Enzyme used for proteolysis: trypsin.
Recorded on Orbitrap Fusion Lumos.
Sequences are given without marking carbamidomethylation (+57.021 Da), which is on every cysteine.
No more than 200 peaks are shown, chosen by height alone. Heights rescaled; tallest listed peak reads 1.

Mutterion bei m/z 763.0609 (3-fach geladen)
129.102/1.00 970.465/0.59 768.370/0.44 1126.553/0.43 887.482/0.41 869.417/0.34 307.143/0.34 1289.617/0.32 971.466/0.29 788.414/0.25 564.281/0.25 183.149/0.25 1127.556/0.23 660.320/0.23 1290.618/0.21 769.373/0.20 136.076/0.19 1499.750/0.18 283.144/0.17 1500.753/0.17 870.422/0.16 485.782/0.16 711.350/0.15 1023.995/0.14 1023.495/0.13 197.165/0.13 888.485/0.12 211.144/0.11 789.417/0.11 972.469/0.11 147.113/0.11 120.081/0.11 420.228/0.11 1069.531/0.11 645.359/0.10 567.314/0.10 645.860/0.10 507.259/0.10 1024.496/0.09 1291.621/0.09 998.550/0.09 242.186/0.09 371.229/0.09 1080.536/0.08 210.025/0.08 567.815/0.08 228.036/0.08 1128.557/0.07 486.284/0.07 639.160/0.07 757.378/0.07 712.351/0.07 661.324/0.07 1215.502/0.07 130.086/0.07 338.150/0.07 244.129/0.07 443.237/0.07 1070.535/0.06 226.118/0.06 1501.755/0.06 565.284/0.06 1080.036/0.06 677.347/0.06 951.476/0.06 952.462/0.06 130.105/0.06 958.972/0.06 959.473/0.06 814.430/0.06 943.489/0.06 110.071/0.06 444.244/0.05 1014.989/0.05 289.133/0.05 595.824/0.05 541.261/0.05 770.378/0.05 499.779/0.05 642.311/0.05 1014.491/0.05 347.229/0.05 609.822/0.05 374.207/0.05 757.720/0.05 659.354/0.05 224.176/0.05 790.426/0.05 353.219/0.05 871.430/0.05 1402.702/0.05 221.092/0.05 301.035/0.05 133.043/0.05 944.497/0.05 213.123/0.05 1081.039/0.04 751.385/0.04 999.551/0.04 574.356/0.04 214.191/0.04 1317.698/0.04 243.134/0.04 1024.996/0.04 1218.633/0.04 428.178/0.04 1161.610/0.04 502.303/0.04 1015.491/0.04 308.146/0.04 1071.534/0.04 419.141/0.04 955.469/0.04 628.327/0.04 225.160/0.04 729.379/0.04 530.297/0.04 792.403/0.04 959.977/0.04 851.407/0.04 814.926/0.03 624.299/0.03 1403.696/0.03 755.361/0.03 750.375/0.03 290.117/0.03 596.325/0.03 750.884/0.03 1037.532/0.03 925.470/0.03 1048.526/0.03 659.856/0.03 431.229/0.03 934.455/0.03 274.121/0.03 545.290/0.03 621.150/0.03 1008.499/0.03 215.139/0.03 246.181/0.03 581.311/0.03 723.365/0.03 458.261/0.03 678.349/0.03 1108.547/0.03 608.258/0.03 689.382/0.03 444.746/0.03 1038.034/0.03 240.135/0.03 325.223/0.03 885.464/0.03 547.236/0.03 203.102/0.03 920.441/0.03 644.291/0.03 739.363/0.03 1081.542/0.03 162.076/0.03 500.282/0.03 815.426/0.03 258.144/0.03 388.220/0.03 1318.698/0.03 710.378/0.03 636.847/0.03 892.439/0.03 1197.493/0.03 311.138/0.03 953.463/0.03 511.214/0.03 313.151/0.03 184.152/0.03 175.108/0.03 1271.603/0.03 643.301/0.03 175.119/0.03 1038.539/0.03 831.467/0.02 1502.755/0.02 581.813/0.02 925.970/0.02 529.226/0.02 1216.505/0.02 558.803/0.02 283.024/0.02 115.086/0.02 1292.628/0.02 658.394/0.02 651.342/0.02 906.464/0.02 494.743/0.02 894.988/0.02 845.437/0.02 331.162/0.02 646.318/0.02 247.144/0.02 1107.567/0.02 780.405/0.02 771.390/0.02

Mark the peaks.
- 120.081: immonium F
- 129.102: y1-H2O
- 130.086: y1-NH3
- 130.105: y1-H2O+i
- 133.043: immonium C(cam)
- 136.076: immonium Y
- 147.113: y1
- 175.108: internal TT-CO
- 183.149: internal PI-CO
- 184.152: internal PI-CO+i
- 203.102: internal TT
- 211.144: internal PI
- 214.191: a2
- 215.139: internal IE-CO
- 221.092: internal YG
- 224.176: b2-H2O
- 225.160: b2-NH3
- 240.135: internal GVT-H2O
- 242.186: b2
- 243.134: internal IE
- 244.129: internal DK
- 258.144: internal GVT
- 274.121: internal LC
- 289.133: y2-H2O
- 290.117: y2-NH3
- 307.143: y2
- 308.146: y2+i
- 313.151: internal SDK-H2O
- 331.162: internal SDK
- 353.219: b3-H2O
- 371.229: b3
- 374.207: internal PIY
- 419.141: internal ESSD
- 420.228: y3
- 431.229: internal PIYG
- 443.237: b8(2+)
- 458.261: b4
- 499.779: b9(2+)
- 500.282: b9(2+)+i
- 502.303: internal KPIY
- 507.259: y4
- 530.297: internal PIYGV
- 545.290: b5
- 564.281: y5
- 565.284: y5+i
- 581.311: b10(2+)
- 581.813: b10(2+)+i
- 609.822: b11(2+)
- 642.311: b6-H2O
- 659.354: b12(2+)
- 659.856: b12(2+)+i
- 660.320: b6
- 661.324: b6+i
- 711.350: y6
- 712.351: y6+i
- 750.375: y14(2+)
- 757.378: precursor-NH3(3+)
- 768.370: y7
- 769.373: y7+i
- 770.378: y7+2i
- 780.405: b15-NH3(2+)
- 788.414: b7
- 789.417: b7+i
- 790.426: b7+2i
- 814.430: y15(2+)
- 814.926: y15(2+)+i
- 815.426: y15(2+)+2i
- 851.407: y8-H2O
- 869.417: y8
- 870.422: y8+i
- 871.430: y8+2i
- 885.464: b8
- 925.470: b18-H2O(2+)
- 925.970: b18-H2O(2+)+i
- 952.462: y9-H2O
- 953.463: y9-H2O+i
- 958.972: y18(2+)
- 959.473: y18(2+)+i
- 959.977: y18(2+)+2i
- 970.465: y9
- 971.466: y9+i
- 972.469: y9+2i
- 998.550: b9
- 999.551: b9+i
- 1014.491: y19-H2O(2+)
- 1014.989: y19-H2O(2+)+i
- 1015.491: y19-H2O(2+)+2i
- 1023.495: y19(2+)
- 1023.995: y19(2+)+i
- 1024.496: y19(2+)+2i
- 1024.996: y19(2+)+3i
- 1069.531: y10
- 1070.535: y10+i
- 1071.534: y10+2i
- 1080.036: y20(2+)
- 1080.536: y20(2+)+i
- 1081.039: y20(2+)+2i
- 1081.542: y20(2+)+3i
- 1108.547: y11-H2O
- 1126.553: y11
- 1127.556: y11+i
- 1128.557: y11+2i
- 1161.610: b10
- 1218.633: b11
- 1271.603: y12-H2O
- 1289.617: y12
- 1290.618: y12+i
- 1291.621: y12+2i
- 1292.628: y12+3i
- 1317.698: b12
- 1318.698: b12+i
- 1402.702: y13
- 1403.696: y13+i
- 1499.750: y14
- 1500.753: y14+i
- 1501.755: y14+2i
- 1502.755: y14+3i

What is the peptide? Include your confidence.
KIESSDKPIYGVTTGFGSLCK 99%